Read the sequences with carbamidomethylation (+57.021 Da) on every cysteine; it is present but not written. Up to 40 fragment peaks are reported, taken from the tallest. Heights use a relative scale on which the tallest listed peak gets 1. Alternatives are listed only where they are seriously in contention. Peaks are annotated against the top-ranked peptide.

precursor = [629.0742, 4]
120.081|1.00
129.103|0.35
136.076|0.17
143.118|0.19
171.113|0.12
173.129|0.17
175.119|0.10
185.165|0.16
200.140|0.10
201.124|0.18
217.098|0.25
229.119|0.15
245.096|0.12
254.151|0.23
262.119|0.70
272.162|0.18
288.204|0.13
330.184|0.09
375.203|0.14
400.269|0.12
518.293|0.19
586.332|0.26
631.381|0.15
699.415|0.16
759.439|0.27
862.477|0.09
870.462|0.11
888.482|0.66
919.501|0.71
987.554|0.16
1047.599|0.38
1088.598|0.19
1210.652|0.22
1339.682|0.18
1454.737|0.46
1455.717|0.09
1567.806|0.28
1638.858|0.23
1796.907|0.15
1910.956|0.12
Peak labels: [(120.081, "imm. F"), (919.501, "y8"), (262.119, "b2"), (1454.737, "y12"), (1047.599, "y9"), (1567.806, "y13"), (586.332, "y5"), (1638.858, "y14"), (1210.652, "y10"), (143.118, "int(LG-CO)"), (1339.682, "y11"), (201.124, "int(VE-CO)"), (136.076, "imm. Y"), (699.415, "y6"), (1796.907, "y16"), (229.119, "int(VE)"), (375.203, "b3"), (245.096, "b2-NH3"), (1910.956, "y17"), (400.269, "y3"), (171.113, "int(LG)"), (870.462, "y15(2+)"), (175.119, "y1"), (862.477, "y7")]
Peptide call: FNLVENGTAIDEYKGYLGEKPR
Posterior probability: 99%
Error: +3.1 ppm
Explained intensity: 65%
Bonds covered: 17 of 21
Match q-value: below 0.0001
Residues whose order the peaks leave open: F1-N2, V4-E5, G18-E19, K20-P21

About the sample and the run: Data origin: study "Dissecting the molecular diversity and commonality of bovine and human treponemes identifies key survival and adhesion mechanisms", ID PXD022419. Conditions of this sample: material: cell pellet. Enzyme: trypsin. The instrument was Q Exactive.